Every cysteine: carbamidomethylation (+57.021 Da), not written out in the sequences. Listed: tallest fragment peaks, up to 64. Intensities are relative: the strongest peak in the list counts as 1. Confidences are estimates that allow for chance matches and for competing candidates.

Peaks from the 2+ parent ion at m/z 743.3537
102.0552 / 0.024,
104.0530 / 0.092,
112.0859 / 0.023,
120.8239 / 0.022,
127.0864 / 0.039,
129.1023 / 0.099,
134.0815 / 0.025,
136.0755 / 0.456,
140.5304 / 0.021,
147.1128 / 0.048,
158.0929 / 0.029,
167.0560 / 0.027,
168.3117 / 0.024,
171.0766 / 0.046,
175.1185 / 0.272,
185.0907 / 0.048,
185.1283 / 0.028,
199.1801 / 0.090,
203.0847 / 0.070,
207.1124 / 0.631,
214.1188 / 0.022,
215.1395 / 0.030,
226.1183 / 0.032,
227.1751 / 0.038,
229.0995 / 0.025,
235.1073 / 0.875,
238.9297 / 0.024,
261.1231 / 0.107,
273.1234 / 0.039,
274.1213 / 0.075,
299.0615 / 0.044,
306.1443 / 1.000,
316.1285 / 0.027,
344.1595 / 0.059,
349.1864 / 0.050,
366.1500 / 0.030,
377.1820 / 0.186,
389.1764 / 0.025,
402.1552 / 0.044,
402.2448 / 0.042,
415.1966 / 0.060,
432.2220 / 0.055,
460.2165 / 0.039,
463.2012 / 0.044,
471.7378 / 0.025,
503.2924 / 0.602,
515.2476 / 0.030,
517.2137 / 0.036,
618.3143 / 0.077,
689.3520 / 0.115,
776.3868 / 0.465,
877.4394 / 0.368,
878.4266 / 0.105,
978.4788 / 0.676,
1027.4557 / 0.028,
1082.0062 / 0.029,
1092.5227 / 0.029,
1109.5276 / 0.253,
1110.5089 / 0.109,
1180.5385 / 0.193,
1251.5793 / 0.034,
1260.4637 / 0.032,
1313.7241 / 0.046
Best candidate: AYAAMTTSADTGAVR 99%
Explained intensity: 77% | Precursor neutral mass: 1484.693 Da
Peak labels:
175.1185 y1
402.2448 y4
503.2924 y5
618.3143 y6
689.3520 y7
776.3868 y8
877.4394 y9
978.4788 y10
1109.5276 y11
1251.5793 y13
235.1073 b2
306.1443 b3
377.1820 b4
158.0929 y1-NH3
207.1124 a2
349.1864 a4
203.0847 internal-AM
274.1213 internal-AAM
104.0530 immonium M
112.0859 immonium R-NH3
136.0755 immonium Y

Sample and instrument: The proteins underwent trypsin digestion. Tandem mass spectra were obtained on Q Exactive. Multiply charged fragments may be listed at their singly charged m/z, since the data were charge-deconvoluted.